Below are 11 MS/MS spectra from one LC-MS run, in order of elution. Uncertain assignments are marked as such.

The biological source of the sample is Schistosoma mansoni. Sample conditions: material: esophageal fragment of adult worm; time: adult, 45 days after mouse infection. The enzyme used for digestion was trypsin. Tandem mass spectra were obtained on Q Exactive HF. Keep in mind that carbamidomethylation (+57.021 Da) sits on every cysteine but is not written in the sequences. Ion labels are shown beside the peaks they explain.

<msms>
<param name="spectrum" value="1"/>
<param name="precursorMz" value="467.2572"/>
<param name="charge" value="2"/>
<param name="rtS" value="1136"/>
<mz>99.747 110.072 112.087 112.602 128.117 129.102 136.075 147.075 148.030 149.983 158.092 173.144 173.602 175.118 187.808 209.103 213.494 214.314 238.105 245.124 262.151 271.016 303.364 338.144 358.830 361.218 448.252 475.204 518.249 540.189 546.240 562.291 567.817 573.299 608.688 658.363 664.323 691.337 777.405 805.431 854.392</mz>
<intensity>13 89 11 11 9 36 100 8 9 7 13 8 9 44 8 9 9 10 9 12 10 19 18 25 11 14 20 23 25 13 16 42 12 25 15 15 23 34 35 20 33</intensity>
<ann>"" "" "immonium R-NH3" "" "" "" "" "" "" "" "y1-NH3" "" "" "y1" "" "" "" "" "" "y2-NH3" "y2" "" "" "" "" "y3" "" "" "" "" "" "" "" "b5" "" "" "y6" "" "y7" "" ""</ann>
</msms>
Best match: RLSSEVSR 0.90
PTMs: none | Precursor error: -4.4 ppm | Residues whose order the peaks leave open: S3-E5
Probable co-eluting peptide: HAEHAYENSVSR (3+), giving 209.103 -> b2, 338.144 -> b3, 448.252 -> y4, 475.204 -> b4, 546.240 -> b5, 562.291 -> y5, 691.337 -> y6, 854.392 -> y7

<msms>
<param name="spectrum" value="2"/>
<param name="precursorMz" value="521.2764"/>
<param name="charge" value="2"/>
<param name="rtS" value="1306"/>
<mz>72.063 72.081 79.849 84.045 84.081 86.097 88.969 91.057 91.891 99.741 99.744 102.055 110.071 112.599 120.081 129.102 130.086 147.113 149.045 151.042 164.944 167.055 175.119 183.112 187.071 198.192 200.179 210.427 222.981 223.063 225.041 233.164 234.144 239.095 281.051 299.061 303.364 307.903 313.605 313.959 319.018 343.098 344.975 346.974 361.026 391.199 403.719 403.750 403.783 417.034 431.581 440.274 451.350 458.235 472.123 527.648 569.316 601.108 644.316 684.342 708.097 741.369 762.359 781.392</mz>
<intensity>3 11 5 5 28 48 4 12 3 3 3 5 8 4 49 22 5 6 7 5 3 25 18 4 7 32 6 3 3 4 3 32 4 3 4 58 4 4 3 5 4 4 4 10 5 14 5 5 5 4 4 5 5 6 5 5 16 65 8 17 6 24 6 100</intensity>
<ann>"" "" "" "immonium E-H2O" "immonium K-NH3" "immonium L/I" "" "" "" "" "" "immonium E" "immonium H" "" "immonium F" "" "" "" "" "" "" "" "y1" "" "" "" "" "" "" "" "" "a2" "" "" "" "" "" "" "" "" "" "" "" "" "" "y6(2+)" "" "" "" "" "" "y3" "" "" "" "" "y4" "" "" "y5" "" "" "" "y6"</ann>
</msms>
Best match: FLPDEHKR 0.85
PTMs: none | Precursor error: -2.0 ppm | Residues whose order the peaks leave open: F1-L2, H6-K7

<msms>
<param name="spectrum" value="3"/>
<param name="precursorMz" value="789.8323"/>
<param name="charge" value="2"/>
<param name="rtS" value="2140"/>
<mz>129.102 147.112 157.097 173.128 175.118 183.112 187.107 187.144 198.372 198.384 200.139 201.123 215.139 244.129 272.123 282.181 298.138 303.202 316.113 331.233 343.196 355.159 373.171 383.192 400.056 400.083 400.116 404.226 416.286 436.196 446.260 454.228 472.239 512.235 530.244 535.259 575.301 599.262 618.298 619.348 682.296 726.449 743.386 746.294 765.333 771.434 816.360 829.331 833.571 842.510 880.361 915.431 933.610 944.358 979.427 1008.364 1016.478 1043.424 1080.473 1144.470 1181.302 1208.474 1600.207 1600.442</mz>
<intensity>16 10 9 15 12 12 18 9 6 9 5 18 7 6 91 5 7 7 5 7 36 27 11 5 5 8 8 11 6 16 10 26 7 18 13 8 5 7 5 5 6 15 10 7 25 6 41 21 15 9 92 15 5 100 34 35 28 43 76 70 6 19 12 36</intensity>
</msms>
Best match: none found

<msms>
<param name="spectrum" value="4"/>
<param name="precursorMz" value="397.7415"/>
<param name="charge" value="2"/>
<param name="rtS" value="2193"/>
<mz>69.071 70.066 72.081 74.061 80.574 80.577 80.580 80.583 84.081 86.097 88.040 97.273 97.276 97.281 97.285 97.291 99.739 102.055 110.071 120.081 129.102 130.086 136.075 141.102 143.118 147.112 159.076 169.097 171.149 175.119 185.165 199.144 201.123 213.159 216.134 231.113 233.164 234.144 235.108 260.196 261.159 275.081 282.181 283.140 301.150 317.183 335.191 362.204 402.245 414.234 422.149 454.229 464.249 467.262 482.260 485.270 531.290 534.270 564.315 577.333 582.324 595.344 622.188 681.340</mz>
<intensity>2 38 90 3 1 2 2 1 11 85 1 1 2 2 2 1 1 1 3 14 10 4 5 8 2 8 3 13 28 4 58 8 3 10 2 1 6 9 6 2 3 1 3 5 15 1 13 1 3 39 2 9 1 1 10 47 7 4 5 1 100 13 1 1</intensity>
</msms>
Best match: unassigned

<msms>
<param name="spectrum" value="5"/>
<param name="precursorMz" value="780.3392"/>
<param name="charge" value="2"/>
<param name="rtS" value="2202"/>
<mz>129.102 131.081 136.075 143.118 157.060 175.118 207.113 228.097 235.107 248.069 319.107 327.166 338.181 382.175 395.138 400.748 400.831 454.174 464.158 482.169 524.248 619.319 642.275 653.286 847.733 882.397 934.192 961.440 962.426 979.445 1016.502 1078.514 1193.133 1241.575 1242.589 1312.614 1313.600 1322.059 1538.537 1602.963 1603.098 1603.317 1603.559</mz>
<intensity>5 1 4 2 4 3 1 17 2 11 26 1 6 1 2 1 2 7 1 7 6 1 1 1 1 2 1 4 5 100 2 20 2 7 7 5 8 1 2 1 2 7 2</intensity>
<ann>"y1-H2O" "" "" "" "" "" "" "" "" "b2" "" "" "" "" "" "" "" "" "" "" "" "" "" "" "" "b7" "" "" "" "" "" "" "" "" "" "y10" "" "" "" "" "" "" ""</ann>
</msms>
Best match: SCPMLHRCPNCK 0.35

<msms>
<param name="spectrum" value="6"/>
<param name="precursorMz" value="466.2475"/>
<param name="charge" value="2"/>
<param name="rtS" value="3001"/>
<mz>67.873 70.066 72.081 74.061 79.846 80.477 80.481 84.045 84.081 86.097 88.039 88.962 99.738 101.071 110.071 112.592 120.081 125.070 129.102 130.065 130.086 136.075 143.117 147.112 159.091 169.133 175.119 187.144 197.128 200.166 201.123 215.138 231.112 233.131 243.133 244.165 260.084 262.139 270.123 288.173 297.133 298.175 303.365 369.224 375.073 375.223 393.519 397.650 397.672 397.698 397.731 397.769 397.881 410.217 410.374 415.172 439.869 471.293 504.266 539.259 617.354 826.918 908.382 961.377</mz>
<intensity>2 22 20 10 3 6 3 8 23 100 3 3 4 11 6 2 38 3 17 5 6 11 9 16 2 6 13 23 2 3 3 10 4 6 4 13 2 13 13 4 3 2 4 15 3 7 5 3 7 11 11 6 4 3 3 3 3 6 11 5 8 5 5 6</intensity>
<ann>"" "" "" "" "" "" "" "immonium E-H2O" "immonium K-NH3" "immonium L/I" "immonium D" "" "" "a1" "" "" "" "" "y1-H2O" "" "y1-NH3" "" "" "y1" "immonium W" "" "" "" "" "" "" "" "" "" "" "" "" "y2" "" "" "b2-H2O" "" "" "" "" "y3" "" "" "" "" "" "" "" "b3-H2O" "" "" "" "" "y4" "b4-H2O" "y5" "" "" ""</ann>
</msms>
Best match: QWLELDK 0.95
PTMs: none | Precursor error: -0.7 ppm | Residues whose order the peaks leave open: Q1-W2

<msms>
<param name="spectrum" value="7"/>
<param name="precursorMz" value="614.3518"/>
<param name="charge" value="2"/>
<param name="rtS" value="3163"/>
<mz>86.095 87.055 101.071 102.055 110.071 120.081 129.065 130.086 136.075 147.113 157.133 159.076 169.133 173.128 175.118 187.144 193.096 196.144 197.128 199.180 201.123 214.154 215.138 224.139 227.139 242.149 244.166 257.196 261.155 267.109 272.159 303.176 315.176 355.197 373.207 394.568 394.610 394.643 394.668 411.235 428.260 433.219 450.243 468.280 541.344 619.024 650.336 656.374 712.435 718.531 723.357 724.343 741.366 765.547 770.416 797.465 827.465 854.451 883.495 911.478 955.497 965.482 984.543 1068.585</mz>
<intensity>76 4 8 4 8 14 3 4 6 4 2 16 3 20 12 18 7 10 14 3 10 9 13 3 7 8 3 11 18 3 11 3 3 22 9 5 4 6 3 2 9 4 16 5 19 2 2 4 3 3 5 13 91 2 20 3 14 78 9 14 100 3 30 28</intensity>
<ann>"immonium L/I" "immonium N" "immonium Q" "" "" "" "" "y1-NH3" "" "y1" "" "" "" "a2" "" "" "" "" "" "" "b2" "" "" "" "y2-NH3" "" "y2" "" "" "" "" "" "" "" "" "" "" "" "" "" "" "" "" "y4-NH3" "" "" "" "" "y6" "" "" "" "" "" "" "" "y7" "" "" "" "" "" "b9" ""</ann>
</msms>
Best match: LSSLDLNQLPK 0.30
Probable co-eluting peptide: SALTIQYFQR (2+), giving 159.076 -> b2, 175.118 -> y1, 272.159 -> b3, 303.176 -> y2, 373.207 -> b4, 450.243 -> y3, 741.366 -> y5, 854.451 -> y6, 955.497 -> y7, 1068.585 -> y8

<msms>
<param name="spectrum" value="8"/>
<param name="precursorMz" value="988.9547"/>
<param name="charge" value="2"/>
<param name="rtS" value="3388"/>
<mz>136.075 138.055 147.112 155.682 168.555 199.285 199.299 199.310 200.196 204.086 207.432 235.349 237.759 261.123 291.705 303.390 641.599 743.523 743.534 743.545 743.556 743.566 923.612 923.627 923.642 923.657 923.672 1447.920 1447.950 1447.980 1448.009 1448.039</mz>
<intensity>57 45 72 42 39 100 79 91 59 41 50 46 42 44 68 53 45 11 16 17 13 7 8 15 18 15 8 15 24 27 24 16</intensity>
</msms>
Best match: unidentified

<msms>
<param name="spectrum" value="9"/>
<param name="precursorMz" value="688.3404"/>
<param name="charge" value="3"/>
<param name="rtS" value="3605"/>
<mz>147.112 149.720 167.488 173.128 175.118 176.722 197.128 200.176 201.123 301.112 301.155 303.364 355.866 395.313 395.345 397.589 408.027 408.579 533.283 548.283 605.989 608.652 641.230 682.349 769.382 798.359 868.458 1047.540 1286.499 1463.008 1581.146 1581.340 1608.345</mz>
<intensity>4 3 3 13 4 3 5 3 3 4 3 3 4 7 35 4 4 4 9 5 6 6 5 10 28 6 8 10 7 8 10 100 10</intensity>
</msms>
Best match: none found

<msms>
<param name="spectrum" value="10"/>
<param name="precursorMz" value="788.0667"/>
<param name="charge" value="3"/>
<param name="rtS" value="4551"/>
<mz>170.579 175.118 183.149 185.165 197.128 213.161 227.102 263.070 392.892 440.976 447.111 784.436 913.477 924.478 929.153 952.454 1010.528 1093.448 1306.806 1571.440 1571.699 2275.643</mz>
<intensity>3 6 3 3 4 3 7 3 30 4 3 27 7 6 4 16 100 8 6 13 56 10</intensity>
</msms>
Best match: unassigned

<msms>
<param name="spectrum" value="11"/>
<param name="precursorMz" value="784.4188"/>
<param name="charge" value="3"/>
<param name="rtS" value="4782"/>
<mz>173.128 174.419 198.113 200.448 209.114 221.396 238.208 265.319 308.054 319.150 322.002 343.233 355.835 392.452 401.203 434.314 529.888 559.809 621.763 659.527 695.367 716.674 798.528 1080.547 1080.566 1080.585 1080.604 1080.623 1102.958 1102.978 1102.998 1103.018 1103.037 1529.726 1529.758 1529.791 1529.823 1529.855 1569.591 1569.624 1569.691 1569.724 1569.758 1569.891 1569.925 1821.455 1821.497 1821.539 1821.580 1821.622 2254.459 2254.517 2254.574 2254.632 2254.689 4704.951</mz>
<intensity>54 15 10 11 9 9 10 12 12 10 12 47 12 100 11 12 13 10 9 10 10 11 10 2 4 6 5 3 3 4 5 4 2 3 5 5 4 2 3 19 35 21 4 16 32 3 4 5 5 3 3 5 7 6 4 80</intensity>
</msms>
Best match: not identified